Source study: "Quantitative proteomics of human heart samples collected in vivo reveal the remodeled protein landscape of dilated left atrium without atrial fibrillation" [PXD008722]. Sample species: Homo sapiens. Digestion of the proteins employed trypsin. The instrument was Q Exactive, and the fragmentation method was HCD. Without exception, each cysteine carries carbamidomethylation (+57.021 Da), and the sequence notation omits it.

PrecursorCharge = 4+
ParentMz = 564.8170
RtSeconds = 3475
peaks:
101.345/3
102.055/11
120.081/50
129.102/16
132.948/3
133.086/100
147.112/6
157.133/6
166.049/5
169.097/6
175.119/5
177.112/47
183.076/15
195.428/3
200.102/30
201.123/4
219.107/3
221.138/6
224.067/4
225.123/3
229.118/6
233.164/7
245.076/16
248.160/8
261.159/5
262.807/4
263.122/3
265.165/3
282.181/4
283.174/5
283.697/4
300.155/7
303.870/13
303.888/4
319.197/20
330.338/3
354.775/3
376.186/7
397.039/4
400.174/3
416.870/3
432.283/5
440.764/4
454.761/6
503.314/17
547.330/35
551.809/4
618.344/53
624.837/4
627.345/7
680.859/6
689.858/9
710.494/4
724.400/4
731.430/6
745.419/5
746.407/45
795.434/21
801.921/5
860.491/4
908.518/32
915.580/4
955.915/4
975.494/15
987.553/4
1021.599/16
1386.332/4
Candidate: LAKENAPAIIFIDEIDAIATK
Est. probability: 0.99
Elemental formula: C103H170N24O32; Theoretical neutral mass: 2255.2413 Da; Error: -1.1 ppm; Explained intensity: 41%; Backbone bonds with an ion: 13 of 20; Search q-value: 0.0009; Protein match: 26S proteasome regulatory subunit 6B (PSMC4, P43686); Residues: 253-273; Species: Homo sapiens
What each peak is:
imm. E: 102.055
imm. F: 120.081
y1-H2O: 129.102
y1: 147.112
a2: 157.133
y2: 248.160
PAI internal: 282.181
IDA internal: 300.155
y3: 319.197
FID internal: 376.186
y4: 432.283
b9^2+: 454.761
y5: 503.314
y6: 618.344
b6: 627.345
b7: 724.400
y7: 731.430
b8: 795.434
b9: 908.518
y9: 975.494
b10: 1021.599